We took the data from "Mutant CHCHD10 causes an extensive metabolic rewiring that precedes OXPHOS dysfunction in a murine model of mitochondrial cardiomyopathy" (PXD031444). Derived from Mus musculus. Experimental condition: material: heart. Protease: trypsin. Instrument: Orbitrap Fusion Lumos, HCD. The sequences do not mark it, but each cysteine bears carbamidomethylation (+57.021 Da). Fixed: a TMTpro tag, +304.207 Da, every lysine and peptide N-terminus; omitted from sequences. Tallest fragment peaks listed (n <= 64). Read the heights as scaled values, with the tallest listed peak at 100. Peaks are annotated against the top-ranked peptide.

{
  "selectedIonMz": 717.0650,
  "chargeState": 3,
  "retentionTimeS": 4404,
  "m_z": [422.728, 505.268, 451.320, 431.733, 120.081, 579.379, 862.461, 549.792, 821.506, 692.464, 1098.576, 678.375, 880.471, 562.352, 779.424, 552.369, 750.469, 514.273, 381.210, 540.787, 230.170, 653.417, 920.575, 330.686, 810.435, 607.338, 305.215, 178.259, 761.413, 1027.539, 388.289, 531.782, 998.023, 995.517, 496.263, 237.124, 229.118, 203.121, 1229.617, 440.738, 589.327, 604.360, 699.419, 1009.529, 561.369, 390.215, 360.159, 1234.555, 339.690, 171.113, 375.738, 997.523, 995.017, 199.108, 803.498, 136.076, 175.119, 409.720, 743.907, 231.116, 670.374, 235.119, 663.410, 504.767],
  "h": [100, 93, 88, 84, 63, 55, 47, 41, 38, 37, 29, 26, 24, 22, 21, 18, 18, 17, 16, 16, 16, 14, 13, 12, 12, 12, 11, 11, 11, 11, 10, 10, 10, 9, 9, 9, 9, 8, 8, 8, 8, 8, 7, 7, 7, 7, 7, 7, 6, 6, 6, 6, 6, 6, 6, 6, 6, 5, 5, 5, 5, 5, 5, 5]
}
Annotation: y1 = 451.320, immonium F = 120.081, y2 = 579.379, b7-H2O = 862.461, y4 = 821.506, y3 = 692.464, b9 = 1098.576, b5 = 678.375, b7 = 880.471, y2-NH3 = 562.352, b6 = 779.424, y5 = 920.575, b4 = 607.338, whole tag = 305.215, b6-H2O = 761.413, b8 = 1027.539, internal-VE = 229.118, internal-MV-CO = 203.121, b10 = 1229.617, b4-H2O = 589.327, b8-H2O = 1009.529, y2-H2O = 561.369, internal-MVE = 360.159, y4-H2O = 803.498, internal-MV = 231.116
Possible sequences:
  GGSTATTFAMVELQK [99%]
Mods: only the fixed ones | Elemental formula: C82[13C]14H159N19[15N]4O29S | Cleavages seen: 11 of 14 | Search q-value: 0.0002 | From protein: Multimerin-2 (Mmrn2, A6H6E2) | Species: Mus musculus | Measured neutral mass: 2148.173 Da